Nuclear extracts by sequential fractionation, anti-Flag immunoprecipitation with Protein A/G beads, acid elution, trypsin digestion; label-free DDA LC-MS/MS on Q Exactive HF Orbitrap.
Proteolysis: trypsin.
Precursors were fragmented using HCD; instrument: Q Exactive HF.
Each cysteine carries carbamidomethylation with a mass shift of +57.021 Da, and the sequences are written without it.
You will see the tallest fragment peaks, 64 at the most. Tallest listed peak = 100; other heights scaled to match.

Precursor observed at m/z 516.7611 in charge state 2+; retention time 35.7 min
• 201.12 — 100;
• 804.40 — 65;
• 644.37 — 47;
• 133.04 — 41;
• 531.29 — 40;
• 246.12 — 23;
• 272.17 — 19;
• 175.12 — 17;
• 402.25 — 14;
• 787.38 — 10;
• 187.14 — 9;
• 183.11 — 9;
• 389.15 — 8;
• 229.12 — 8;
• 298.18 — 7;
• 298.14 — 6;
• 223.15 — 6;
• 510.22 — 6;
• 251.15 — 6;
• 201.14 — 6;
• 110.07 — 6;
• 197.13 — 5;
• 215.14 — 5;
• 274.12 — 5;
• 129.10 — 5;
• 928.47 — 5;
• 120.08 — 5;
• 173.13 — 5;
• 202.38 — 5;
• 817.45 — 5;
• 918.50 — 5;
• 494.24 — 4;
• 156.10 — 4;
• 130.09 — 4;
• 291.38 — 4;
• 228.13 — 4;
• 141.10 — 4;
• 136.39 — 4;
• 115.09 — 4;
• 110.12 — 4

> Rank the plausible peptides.
DLCLENLR
Est. probability: 0.99

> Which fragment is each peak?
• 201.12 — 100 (a2);
• 804.40 — 65 (y6);
• 644.37 — 47 (y5);
• 133.04 — 41 (Imm-C(cam));
• 531.29 — 40 (y4);
• 246.12 — 23 (none);
• 272.17 — 19 (none);
• 175.12 — 17 (y1);
• 402.25 — 14 (y3);
• 787.38 — 10 (y6-17);
• 187.14 — 9 (none);
• 183.11 — 9 (none);
• 389.15 — 8 (b3);
• 229.12 — 8 (b2);
• 298.18 — 7 (none);
• 298.14 — 6 (none);
• 223.15 — 6 (none);
• 510.22 — 6 (none);
• 251.15 — 6 (none);
• 201.14 — 6 (none);
• 110.07 — 6 (none);
• 197.13 — 5 (none);
• 215.14 — 5 (none);
• 274.12 — 5 (internal LC);
• 129.10 — 5 (none);
• 928.47 — 5 (none);
• 120.08 — 5 (none);
• 173.13 — 5 (none);
• 202.38 — 5 (none);
• 817.45 — 5 (none);
• 918.50 — 5 (none);
• 494.24 — 4 (none);
• 156.10 — 4 (none);
• 130.09 — 4 (none);
• 291.38 — 4 (none);
• 228.13 — 4 (internal NL);
• 141.10 — 4 (none);
• 136.39 — 4 (none);
• 115.09 — 4 (none);
• 110.12 — 4 (none)

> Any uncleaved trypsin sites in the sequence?
None were missed.